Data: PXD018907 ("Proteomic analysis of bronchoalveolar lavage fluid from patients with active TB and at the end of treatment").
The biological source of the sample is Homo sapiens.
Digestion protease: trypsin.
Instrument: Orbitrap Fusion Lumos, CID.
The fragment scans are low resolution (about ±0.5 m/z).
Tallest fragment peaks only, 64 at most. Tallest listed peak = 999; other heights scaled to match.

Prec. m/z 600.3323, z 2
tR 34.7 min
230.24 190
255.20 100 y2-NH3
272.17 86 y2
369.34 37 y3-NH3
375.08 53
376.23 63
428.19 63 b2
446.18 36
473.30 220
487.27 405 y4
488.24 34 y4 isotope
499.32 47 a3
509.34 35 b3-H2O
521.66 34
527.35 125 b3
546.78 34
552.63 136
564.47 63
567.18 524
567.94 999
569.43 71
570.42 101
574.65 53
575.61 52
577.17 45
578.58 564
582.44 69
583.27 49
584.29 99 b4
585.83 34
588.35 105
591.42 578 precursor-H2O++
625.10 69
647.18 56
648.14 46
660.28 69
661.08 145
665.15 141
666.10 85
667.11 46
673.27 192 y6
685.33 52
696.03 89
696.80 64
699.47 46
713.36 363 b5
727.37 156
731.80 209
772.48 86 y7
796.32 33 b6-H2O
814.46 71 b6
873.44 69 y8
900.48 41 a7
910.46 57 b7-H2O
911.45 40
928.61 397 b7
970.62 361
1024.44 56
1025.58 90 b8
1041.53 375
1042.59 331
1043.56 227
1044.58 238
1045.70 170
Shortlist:
1. [TMT6plex]-PTVGETNPR (near certain, 99%)
PTMs: a TMT 6/10/11-plex tag on the N-terminus; Theoretical neutral mass: 1198.6509 Da; Bonds covered: 8 of 8; Neutral mass: 1198.650 Da; Specificity: one end was not made by the enzyme; Residues the ladder does not order: none